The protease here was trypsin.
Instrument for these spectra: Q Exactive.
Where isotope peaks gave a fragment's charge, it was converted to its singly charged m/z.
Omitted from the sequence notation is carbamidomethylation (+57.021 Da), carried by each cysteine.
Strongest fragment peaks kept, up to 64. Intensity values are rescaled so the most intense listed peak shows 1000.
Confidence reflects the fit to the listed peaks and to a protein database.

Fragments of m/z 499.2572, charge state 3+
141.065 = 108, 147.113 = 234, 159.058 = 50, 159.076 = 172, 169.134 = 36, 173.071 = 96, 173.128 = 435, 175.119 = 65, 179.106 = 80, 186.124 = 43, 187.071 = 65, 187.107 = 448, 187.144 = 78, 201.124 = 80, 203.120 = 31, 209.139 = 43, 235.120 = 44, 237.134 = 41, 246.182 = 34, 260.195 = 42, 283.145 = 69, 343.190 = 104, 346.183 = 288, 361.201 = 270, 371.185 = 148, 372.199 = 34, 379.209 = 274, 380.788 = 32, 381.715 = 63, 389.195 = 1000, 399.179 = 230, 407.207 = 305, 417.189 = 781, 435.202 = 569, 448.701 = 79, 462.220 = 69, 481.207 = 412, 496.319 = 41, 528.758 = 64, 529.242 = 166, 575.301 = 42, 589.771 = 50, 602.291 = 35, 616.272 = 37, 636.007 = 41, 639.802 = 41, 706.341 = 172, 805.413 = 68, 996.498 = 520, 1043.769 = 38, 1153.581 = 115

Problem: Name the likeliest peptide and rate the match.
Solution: DVKPHNVMIDAEK - confident

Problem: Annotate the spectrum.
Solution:
187.11 → a2
346.18 → b6 2+
147.11 → y1
706.34 → y6
1153.58 → y10
462.22 → y4
805.41 → y7
528.76 → y9 2+
575.30 → y5
602.29 → b11-NH3 2+

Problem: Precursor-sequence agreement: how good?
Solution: The m/z calculates to 499.2573, so the error is -0.2 ppm.

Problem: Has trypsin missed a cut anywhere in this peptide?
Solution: Missed cleavages: none.

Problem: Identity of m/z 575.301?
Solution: The annotation at m/z 575.301 is y5, which stands for the last 5 residues (IDAEK), charge 1+.

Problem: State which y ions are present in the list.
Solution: y1, y4, y5, y6, y7, y9 and y10.